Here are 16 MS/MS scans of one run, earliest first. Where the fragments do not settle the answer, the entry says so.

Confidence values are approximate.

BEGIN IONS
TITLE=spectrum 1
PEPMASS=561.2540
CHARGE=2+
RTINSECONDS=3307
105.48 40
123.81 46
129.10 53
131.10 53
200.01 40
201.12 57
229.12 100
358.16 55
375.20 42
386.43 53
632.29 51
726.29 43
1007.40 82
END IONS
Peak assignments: 375.20 = y3 +AER, 1007.40 = y8, 229.12 = b2 +ID, 358.16 = b3 +E, 201.12 = a2
What it could be:
- IDEMQEAER as its M+1 isotope: near certain, 99%
Molecular formula: C44H73N13O19S
Source protein: Peptidase M16C associated domain-containing protein (LOC112282483, A0A2K1KI97)

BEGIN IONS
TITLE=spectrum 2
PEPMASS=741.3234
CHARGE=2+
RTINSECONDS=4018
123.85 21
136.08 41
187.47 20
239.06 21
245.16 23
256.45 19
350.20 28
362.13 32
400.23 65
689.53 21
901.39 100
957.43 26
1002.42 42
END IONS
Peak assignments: 400.23 = y3 +PQR, 901.39 = y7, 1002.42 = y8 +T, 362.13 = b3-18, 136.08 = Imm-Y
What it could be:
- YSEVTPC[+57.0215]EDPQR as its M+1 isotope: very likely, 90%
Molecular formula: C61H93N17O24S
Source protein: Methyltransferase (LOC112286927, A0A7I4BQJ2)

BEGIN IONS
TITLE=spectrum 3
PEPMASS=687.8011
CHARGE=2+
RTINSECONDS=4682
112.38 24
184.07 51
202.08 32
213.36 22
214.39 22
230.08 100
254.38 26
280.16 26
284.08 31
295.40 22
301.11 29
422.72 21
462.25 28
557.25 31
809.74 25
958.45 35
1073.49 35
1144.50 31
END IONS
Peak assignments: 462.25 = y4, 958.45 = y8, 1073.49 = y9 +D, 1144.50 = y10 +A, 230.08 = b2 +ND, 301.11 = b3 +A, 284.08 = b3-17, 202.08 = a2
What it could be:
- NDADTTMYSVEK as its M+1 isotope: very likely, 85%
- something unlisted: long shot, 15%
Molecular formula: C56H88N14O24S

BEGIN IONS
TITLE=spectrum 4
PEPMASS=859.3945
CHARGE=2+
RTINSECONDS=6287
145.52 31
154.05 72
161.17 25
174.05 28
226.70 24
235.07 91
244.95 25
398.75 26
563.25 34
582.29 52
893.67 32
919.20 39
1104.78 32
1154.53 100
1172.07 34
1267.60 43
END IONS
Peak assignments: 582.29 = y5, 1154.53 = y10, 1267.60 = y11 +L, 235.07 = b2 +SM[+15.9949], 563.25 = b5 +SQL
What it could be:
- SM[+15.9949]SQLSQDEINSFSK as its M+1 isotope: very likely, 90%
Molecular formula: C70H113N19O29S
Source protein: Zeta toxin domain-containing protein (LOC112276807, A0A2K1L007)

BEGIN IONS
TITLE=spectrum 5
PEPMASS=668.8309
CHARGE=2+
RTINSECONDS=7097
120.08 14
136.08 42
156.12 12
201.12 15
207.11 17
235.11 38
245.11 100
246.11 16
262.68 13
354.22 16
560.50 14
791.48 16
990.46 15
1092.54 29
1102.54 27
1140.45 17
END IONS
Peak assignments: 245.11 = y2 +PE, 1102.54 = y9, 235.11 = b2 +YA, 1092.54 = b9, 207.11 = a2, 120.08 = Imm-F, 136.08 = Imm-Y
What it could be:
- YALNERPFTPE: toss-up, 40%
- something unlisted: toss-up, 60%

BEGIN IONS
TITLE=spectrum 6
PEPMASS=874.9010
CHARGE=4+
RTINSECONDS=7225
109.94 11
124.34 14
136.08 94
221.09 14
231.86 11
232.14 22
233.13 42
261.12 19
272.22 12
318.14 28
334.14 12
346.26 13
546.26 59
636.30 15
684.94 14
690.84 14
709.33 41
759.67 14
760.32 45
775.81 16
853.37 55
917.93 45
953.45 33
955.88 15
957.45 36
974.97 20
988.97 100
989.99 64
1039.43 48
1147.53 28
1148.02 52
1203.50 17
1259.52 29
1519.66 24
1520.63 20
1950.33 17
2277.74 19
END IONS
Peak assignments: 232.14 = y2 +GR, 546.26 = y5 +GQE, 709.33 = y6 +Y, 853.37 = y8 +GS, 1039.43 = y10 +GE, 1259.52 = y12 +GY, 1519.66 = y14 +PY, 760.32 = y14(2+), 221.09 = b2 +YG, 957.45 = b8, 917.93 = b17(2+), 953.45 = b18(2+) +A, 988.97 = b19(2+) +A, 1147.53 = b22(2+) +PYG, 233.13 = internal PY-28, 261.12 = internal PY, 318.14 = internal PYG, 136.08 = Imm-Y
What it could be:
- YGSNLEHRPPPMPVSGDAAPYGYGEGSYGQEGR as its M+1 isotope: very likely, 90%
Molecular formula: C152H219N43O51S
Source protein: Uncharacterized protein (LOC112280399, A0A7I4DE27)

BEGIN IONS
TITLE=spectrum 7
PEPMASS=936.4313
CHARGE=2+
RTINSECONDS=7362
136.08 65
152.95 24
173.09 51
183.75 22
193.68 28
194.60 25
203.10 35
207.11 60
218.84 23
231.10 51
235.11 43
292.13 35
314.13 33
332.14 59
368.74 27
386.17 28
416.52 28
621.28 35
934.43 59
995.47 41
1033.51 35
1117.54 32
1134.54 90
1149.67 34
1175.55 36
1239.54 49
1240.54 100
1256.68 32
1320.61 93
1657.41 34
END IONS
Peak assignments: 934.43 = y8, 1033.51 = y9 +V, 1134.54 = y10 +T, 1320.61 = y11 +W, 235.11 = b2 +YA, 292.13 = b3 +G, 1117.54 = y10-17, 207.11 = a2, 136.08 = Imm-Y
What it could be:
- YAGSTAWTVQEC[+57.0215]AEAVK as its M+1 isotope: very likely, 90%
Molecular formula: C81H123N21O28S
Source protein: enoyl-[acyl-carrier-protein] reductase (NADH) (LOC112287039, A0A2K1K2V8)

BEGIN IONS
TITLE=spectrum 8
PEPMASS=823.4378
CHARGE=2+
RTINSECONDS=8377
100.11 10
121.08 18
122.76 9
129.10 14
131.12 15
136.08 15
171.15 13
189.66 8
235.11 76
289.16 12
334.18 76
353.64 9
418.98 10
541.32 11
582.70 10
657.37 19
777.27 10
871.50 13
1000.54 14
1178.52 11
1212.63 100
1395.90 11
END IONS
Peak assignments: 657.37 = y6, 871.50 = y8 +TI, 1000.54 = y9 +E, 1212.63 = y11 +PD, 235.11 = b2 +YA, 334.18 = b3 +V, 136.08 = Imm-Y
What it could be:
- YAVVPDETIGPLTNR as its M+1 isotope: very likely, 90%
Molecular formula: C73H117N19O24
Source protein: RCC1-like domain-containing protein (LOC112280215, A0A2K1KUM5)

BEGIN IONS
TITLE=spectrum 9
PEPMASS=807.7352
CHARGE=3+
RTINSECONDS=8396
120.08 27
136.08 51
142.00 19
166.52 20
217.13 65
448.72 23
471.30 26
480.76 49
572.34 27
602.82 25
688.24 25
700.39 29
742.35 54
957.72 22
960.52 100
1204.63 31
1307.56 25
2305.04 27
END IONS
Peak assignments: 471.30 = y5, 572.34 = y6 +T, 700.39 = y7 +Q, 960.52 = y9 +PY, 480.76 = y9(2+), 1204.63 = y11 +PF, 602.82 = y11(2+), 742.35 = b7, 120.08 = Imm-F, 136.08 = Imm-Y
What it could be:
- SHPSYGIPSYGAPFPYQTPGAVK: very likely, 90%
Molecular formula: C114H161N27O32
Source protein: Uncharacterized protein (LOC112276042, A0A2K1II50)
Specificity: one end was not made by the enzyme

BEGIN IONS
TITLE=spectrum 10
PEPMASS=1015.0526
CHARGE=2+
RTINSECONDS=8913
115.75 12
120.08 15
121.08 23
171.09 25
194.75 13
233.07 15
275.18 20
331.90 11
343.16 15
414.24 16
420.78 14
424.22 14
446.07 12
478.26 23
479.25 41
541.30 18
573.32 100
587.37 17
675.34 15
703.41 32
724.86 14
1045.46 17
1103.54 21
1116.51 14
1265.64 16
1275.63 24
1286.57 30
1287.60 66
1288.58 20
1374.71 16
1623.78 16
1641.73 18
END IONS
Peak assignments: 573.32 = y5, 1275.63 = y13, 1374.71 = y14 +V, 343.16 = b4, 541.30 = b6 +VV, 424.22 = b5-18
What it could be:
- APSSVVLVTADSSGAIPEISK as its M+1 isotope: very likely, 90%
Molecular formula: C88H150N22O32
Source protein: phosphoenolpyruvate carboxykinase (ATP) (PHYPA_020502, A0A2K1J794)

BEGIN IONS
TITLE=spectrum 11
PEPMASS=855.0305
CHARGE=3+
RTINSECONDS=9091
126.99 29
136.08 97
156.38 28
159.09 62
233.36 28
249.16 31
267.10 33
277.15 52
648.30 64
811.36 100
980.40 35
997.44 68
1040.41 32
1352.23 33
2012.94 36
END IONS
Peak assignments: 648.30 = y5, 811.36 = y6 +Y, 997.44 = y7 +W, 277.15 = b2 +YL, 980.40 = b8, 249.16 = a2, 136.08 = Imm-Y, 159.09 = Imm-W
What it could be:
- YLEEGDC[+57.0215]IIDGGNEWYENTER as its M+1 isotope: very likely, 85%
- something unlisted: long shot, 15%
Molecular formula: C109H156N28O42S
Source protein: 6-phosphogluconate dehydrogenase, decarboxylating (LOC112289741, A9U2X9)

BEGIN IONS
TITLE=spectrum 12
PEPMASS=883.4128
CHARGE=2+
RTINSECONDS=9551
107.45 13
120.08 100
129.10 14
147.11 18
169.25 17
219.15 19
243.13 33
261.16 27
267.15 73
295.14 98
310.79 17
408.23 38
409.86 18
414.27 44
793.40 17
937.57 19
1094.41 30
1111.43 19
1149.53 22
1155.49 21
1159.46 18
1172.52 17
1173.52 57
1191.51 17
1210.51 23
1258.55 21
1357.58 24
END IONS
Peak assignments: 147.11 = y1 +K, 1111.43 = y9, 1210.51 = y10 +V, 1357.58 = y11 +F, 295.14 = b2 +FF, 408.23 = b3 +I, 129.10 = y1-18, 1094.41 = y9-17, 267.15 = a2, 261.16 = internal FI, 120.08 = Imm-F
What it could be:
- FFIFVQNYDEEDAK as its M+1 isotope: very likely, 90%
Molecular formula: C83H113N17O26
Source protein: Guanosine nucleotide diphosphate dissociation inhibitor (LOC112274546, A9SJS2)

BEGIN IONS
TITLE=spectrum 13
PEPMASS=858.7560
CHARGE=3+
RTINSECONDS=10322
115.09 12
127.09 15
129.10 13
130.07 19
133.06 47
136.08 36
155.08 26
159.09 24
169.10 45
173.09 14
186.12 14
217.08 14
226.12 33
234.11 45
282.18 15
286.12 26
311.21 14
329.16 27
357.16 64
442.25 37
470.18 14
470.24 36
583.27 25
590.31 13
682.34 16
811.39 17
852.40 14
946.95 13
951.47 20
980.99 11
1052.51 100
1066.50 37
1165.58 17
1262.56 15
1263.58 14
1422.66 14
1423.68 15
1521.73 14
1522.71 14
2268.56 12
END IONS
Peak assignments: 590.31 = y5, 852.40 = y7 +FD, 951.47 = y8 +V, 1066.50 = y9 +D, 1165.58 = y10 +V, 1422.66 = y12 +EQ, 1521.73 = y13 +V, 286.12 = b3 +MGP, 357.16 = b4 +A, 470.24 = b5 +I, 1052.51 = b11, 129.10 = y1-18, 329.16 = a4, 442.25 = a5, 226.12 = internal GPA, 282.18 = internal PAI, 470.18 = internal PDAGE, 583.27 = internal PDAGEL
What it could be:
- MGPAIPDAGELVEQVDVFDDAEKK as its M+1 isotope: very likely, 90%
Molecular formula: C112H177N27O40S
Source protein: Bet v I/Major latex protein domain-containing protein (LOC112284867, A0A7I4E8Q7)

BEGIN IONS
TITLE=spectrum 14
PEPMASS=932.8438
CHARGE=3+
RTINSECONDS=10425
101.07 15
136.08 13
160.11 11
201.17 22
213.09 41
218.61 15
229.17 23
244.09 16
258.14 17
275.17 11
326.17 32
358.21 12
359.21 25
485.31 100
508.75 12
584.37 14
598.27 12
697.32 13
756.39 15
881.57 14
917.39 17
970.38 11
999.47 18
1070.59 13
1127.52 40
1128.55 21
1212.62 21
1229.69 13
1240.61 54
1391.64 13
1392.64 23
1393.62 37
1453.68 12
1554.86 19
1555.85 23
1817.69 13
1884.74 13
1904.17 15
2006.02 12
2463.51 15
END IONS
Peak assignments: 275.17 = y2 +QK, 485.31 = y4 +PI, 584.37 = y5 +V, 881.57 = y8 +LAL, 1554.86 = y15, 756.39 = b6, 999.47 = b8 +QD, 1127.52 = b9 +Q, 1240.61 = b10 +I, 258.14 = y2-17, 1212.62 = a10, 326.17 = internal IPD, 101.07 = Imm-Q, 136.08 = Imm-Y
What it could be:
- LRDEIEQDQIPDIYGGALALVPIQK as its M+2 isotope: very likely, 90%
Molecular formula: C125H204N32O40
Source protein: CRAL-TRIO domain-containing protein (LOC112284906, A0A2K1KAX3)

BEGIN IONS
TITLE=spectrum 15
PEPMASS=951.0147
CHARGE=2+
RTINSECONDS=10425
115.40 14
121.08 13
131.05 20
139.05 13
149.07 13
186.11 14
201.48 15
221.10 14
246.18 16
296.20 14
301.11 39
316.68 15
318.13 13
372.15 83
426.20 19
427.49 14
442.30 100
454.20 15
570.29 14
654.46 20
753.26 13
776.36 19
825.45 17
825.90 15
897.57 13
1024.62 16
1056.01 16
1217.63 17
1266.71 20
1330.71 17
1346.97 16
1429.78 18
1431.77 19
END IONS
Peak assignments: 246.18 = y2 +VK, 442.30 = y4 +PV, 654.46 = y6 +VL, 1217.63 = y11, 1330.71 = y12 +L, 1429.78 = y13 +V, 301.11 = b3 +DAN, 372.15 = b4 +A, 570.29 = b6 +VV, 454.20 = b5-17, 296.20 = internal PVV
What it could be:
- DANAVVLEM[+15.9949]ASEVLPVVK as its M+1 isotope: very likely, 90%
Molecular formula: C83H142N20O28S
Source protein: Uncharacterized protein (LOC112273282, A0A2K1IUH4)

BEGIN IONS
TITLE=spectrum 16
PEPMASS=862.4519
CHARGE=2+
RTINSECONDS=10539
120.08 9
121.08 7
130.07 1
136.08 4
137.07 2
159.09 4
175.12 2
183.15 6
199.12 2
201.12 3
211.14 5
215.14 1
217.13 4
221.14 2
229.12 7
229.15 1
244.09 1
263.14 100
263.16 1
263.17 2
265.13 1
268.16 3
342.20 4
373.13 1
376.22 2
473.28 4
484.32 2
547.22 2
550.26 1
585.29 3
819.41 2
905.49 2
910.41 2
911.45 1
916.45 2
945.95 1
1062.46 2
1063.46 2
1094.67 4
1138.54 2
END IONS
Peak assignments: 263.14 = y2 +PF, 376.22 = y3 +L, 473.28 = y4 +P, 229.12 = b2 +VE, 342.20 = b3 +L, 1138.54 = b11, 201.12 = a2, 183.15 = internal LP-28, 211.14 = internal LP, 244.09 = internal DGA, 268.16 = internal GLP, 120.08 = Imm-F, 136.08 = Imm-Y
What it could be:
- VELVDGASYFGLPLPF: very likely, 85%
- something unlisted: long shot, 15%
Molecular formula: C84H122N16O23
Specificity: one end was not made by the enzyme

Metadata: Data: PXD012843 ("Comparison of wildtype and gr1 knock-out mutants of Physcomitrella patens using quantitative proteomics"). Biological source: Physcomitrium patens. Experimental condition: material: protonema; treatment: high light; time: 1 h; mixed genotypes: wild type background (plastid roGFP2 sensor line) and gr1 knockout. Digestion protease: trypsin. The measurements used Q Exactive as the mass spectrometer and HCD for fragmentation.